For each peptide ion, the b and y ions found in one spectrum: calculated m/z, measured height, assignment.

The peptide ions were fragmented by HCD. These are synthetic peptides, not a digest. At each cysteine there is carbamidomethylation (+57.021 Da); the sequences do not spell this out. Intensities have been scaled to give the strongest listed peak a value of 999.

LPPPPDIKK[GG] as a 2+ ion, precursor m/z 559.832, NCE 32
1. 211.1441;240 (b2)
2. 261.1557;60 (y1)
3. 308.1969;30 (b3)
4. 357.7109;30 (y5^2+)
5. 389.2507;50 (y2)
6. 406.2372;310 (y6^2+)
7. 454.7636;410 (y7^2+)
8. 502.3347;90 (y3)
9. 503.2900;549 (y8^2+)
10. 714.4145;170 (y5)
11. 811.4672;410 (y6)
12. 908.5200;999 (y7)
13. 1005.5728;30 (y8)

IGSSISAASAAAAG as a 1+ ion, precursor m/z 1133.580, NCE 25
1. 589.2940;150 (y8)
2. 676.3260;270 (y9)
3. 687.3672;569 (b8)
4. 774.3992;380 (b9)
5. 789.4101;180 (y10)
6. 845.4363;400 (b10)
7. 916.4734;809 (b11)
8. 987.5106;929 (b12)
9. 1058.5476;999 (b13)

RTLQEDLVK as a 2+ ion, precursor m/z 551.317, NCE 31
1. 147.1128;689 (y1)
2. 246.1812;999 (y2)
3. 359.2653;100 (y3)
4. 371.2401;30 (b3)
5. 372.1878;70 (b6^2+)
6. 474.2922;30 (y4)
7. 499.2987;80 (b4)
8. 628.3413;60 (b5)
9. 743.3682;679 (b6)
10. 856.4523;619 (b7)
11. 945.5251;20 (y8)
12. 955.5208;390 (b8)

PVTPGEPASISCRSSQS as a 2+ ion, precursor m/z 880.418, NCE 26
1. 197.1284;170 (b2)
2. 298.1761;400 (b3)
3. 564.2736;20 (y5)
4. 581.2930;190 (b6)
5. 590.2748;60 (y11^2+)
6. 724.3043;10 (y6)
7. 731.8332;999 (y14^2+)
8. 749.3828;20 (b8)
9. 782.3570;609 (y15^2+)
10. 811.3363;90 (y7)
11. 827.8963;50 (b16^2+)
12. 836.4149;10 (b9)
13. 924.4203;30 (y8)
14. 1011.4524;60 (y9)
15. 1082.4895;20 (y10)
16. 1179.5422;460 (y11)
17. 1308.5848;20 (y12)
18. 1365.6063;40 (y13)
19. 1462.6591;290 (y14)
20. 1563.7068;40 (y15)

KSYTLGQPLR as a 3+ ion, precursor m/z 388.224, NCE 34
1. 175.1190;480 (y1)
2. 193.1315;160 (y3^2+)
3. 216.1343;30 (b2)
4. 288.2030;170 (y2)
5. 385.2558;999 (y3)
6. 480.2453;180 (b4)
7. 513.3143;50 (y4)
8. 570.3358;170 (y5)
9. 593.3293;70 (b5)
10. 650.3508;40 (b6)

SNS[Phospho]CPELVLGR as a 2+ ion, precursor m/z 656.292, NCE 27
1. 175.1190;50 (y1)
2. 202.0822;150 (b2)
3. 232.1404;220 (y2)
4. 345.2245;320 (y3)
5. 369.0806;40 (b3)
6. 392.2398;110 (y7^2+)
7. 444.2929;210 (y4)
8. 472.2551;90 (y8^2+)
9. 529.1113;40 (b4)
10. 557.3770;110 (y5)
11. 612.7758;20 (y10^2+)
12. 686.4196;70 (y6)
13. 783.4723;999 (y7)
14. 943.5030;170 (y8)
15. 1110.5013;80 (y9)

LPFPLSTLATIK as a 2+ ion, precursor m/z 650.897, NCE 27
1. 147.1128;60 (y1)
2. 211.1441;360 (b2)
3. 260.1969;30 (y2)
4. 358.2125;340 (b3)
5. 361.2445;20 (y3)
6. 432.2816;30 (y4)
7. 455.2653;30 (b4)
8. 472.2948;360 (y9^2+)
9. 545.8290;470 (y10^2+)
10. 568.3494;20 (b5)
11. 594.3553;360 (y11^2+)
12. 646.4134;30 (y6)
13. 733.4454;110 (y7)
14. 846.5295;90 (y8)
15. 940.5502;20 (b9)
16. 943.5823;999 (y9)
17. 1041.5979;20 (b10)
18. 1090.6506;310 (y10)
19. 1187.7035;40 (y11)

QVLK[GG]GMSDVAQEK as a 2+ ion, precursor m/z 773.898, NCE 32
1. 147.1128;200 (y1)
2. 228.1343;250 (b2)
3. 276.1554;190 (y2)
4. 341.2183;110 (b3)
5. 404.2140;200 (y3)
6. 475.2511;490 (y4)
7. 574.3195;280 (y5)
8. 603.7928;150 (y10^2+)
9. 660.3348;130 (y11^2+)
10. 689.3464;170 (y6)
11. 776.3785;360 (y7)
12. 907.4189;110 (y8)
13. 964.4404;999 (y9)
14. 1206.5784;220 (y10)
15. 1319.6624;180 (y11)

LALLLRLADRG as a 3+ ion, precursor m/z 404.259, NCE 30
1. 185.1284;130 (b2)
2. 232.1404;110 (y2)
3. 298.2125;20 (b3)
4. 400.7405;90 (y7^2+)
5. 418.2045;30 (y4)
6. 457.2825;230 (y8^2+)
7. 513.8246;969 (y9^2+)
8. 531.2885;50 (y5)
9. 549.3431;999 (y10^2+)

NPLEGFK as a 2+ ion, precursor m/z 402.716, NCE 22
1. 147.1128;60 (y1)
2. 212.1030;60 (b2)
3. 294.1812;30 (y2)
4. 297.1683;30 (y5^2+)
5. 325.1870;50 (b3)
6. 345.6947;999 (y6^2+)
7. 351.2027;150 (y3)
8. 454.2296;20 (b4)
9. 480.2453;320 (y4)
10. 593.3293;250 (y5)
11. 690.3821;160 (y6)

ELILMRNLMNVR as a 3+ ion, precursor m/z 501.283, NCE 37
1. 175.1190;310 (y1)
2. 243.1339;180 (b2)
3. 274.1874;40 (y2)
4. 356.2180;20 (b3)
5. 388.2303;140 (y3)
6. 451.7531;130 (y7^2+)
7. 517.2733;589 (y8^2+)
8. 519.2708;190 (y4)
9. 573.8154;999 (y9^2+)
10. 630.3574;689 (y10^2+)
11. 632.3549;80 (y5)
12. 686.8994;60 (y11^2+)
13. 746.3978;180 (y6)
14. 870.4866;20 (b7)